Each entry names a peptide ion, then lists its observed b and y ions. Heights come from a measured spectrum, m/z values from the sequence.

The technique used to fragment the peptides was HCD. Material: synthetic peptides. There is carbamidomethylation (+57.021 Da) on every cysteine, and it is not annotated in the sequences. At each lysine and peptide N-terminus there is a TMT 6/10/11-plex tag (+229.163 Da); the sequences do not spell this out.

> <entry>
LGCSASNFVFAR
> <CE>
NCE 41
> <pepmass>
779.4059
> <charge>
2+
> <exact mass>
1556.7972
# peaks
1215.557 (27) y11+
1165.587 (6) b9+
1066.519 (22) b8+
998.505 (11) y9+
919.451 (83) b7+
911.473 (7) y8+
840.436 (7) y7+
805.408 (25) b6+
753.404 (5) y6+
718.376 (30) b5+
647.338 (23) b4+
639.361 (12) y5+
560.306 (14) b3+
492.293 (11) y4+
400.276 (21) b2+
393.224 (14) y3+
343.254 (53) b1+
246.156 (15) y2+
175.119 (100) y1+
//

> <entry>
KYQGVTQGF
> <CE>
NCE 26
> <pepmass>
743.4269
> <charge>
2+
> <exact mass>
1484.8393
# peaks
1263.746 (1) b7+
1135.688 (16) b6+
1034.640 (27) b5+
935.571 (7) b4+
899.426 (3) y8+
878.550 (8) b3+
750.491 (6) b2+
660.887 (62) b8++
632.377 (100) b7++
608.304 (2) y6+
587.428 (10) b1+
568.347 (38) b6++
517.824 (30) b5++
468.289 (6) b4++
452.214 (9) y4+
351.166 (7) y3+
223.108 (2) y2+
166.086 (3) y1+
//

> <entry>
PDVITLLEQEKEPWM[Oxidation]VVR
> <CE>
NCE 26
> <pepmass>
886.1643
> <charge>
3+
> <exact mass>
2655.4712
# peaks
1241.687 (15) b17++
1110.661 (15) b8+
1108.122 (46) y16++
1069.101 (9) b14++
1058.587 (11) y15++
1002.045 (6) y14++
981.618 (8) b7+
932.466 (9) y7+
927.535 (100) b12++
894.979 (8) y12++
868.534 (11) b6+
863.014 (34) b11++
838.437 (12) y11++
803.423 (46) y6+
773.916 (42) y10++
755.450 (7) b5+
709.887 (5) y9++
654.402 (12) b4+
645.366 (31) y8++
541.318 (14) b3+
520.291 (5) y4+
442.250 (95) b2+
373.256 (4) y3+
274.187 (5) y2+
175.119 (36) y1+
//

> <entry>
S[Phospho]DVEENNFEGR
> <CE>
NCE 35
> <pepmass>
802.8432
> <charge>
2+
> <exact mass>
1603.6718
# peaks
1208.518 (21) y10+
1097.435 (9) b7+
1093.491 (64) y9+
994.422 (27) y8+
983.392 (7) b6+
869.349 (9) b5+
865.380 (34) y7+
740.307 (17) b4+
736.337 (41) y6+
622.294 (15) y5+
611.264 (17) b3+
512.195 (31) b2+
508.251 (13) y4+
397.169 (20) b1+
361.183 (15) y3+
232.140 (100) y2+
175.119 (42) y1+
//

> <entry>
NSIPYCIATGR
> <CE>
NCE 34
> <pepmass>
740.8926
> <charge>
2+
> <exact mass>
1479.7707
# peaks
1306.666 (4) b10+
1148.597 (4) b8+
1137.572 (15) y10+
1077.560 (4) b7+
1050.540 (12) y9+
964.476 (13) b6+
937.456 (100) y8+
840.403 (5) y7+
804.445 (14) b5+
677.340 (7) y6+
544.329 (81) b3+
517.309 (5) y5+
431.245 (73) b2+
404.225 (8) y4+
344.213 (27) b1+
333.188 (4) y3+
232.140 (4) y2+
175.119 (22) y1+
//

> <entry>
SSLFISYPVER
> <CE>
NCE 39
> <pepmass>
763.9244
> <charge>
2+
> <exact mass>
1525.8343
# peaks
1352.730 (11) b10+
1223.687 (4) b9+
1210.647 (20) y10+
1124.619 (7) b8+
1123.615 (12) y9+
1027.566 (19) b7+
1010.531 (33) y8+
864.503 (61) b6+
863.462 (24) y7+
777.471 (45) b5+
750.378 (32) y6+
664.387 (82) b4+
663.346 (16) y5+
517.318 (55) b3+
500.283 (35) y4+
404.234 (44) b2+
403.230 (3) y3+
317.202 (38) b1+
304.162 (9) y2+
175.119 (100) y1+
//

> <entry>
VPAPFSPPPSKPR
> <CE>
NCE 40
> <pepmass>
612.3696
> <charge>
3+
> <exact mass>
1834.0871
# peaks
1409.810 (1) y11+
1338.773 (6) y10+
1241.720 (6) y9+
1094.652 (15) y8+
1007.620 (39) y7+
910.567 (50) y6+
828.482 (12) b6+
813.514 (34) y5+
753.935 (2) y12++
741.450 (11) b5+
716.462 (4) y4+
705.409 (2) y11++
669.890 (13) y10++
629.430 (2) y3+
621.364 (3) y9++
594.381 (1) b4+
547.830 (11) y8++
504.314 (37) y7++
497.328 (100) b3+
455.787 (38) y6++
426.291 (7) b2+
407.261 (8) y5++
329.239 (61) b1+
272.172 (8) y2+
175.119 (4) y1+
//

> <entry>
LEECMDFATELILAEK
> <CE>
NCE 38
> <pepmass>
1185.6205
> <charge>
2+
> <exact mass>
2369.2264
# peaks
1681.802 (6) b12+
1609.871 (2) y12+
1568.717 (12) b11+
1478.830 (2) y11+
1455.633 (16) b10+
1363.803 (8) y10+
1326.591 (10) b9+
1225.543 (24) b8+
1216.735 (7) y9+
1154.506 (27) b7+
1145.698 (12) y8+
1044.650 (8) y7+
1007.438 (100) b6+
915.608 (17) y6+
892.411 (18) b5+
802.524 (27) y5+
761.370 (34) b4+
689.440 (59) y4+
601.339 (45) b3+
576.355 (72) y3+
573.353 (20) y8++
505.318 (49) y2+
472.297 (56) b2+
376.276 (83) y1+
343.254 (42) b1+
//

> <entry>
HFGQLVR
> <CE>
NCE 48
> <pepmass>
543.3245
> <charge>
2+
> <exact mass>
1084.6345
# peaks
719.420 (18) y6+
699.378 (33) b4+
572.352 (15) y5+
571.319 (35) b3+
514.298 (12) b2+
387.271 (5) y3+
367.229 (60) b1+
350.192 (15) b4++
274.187 (8) y2+
175.119 (100) y1+
//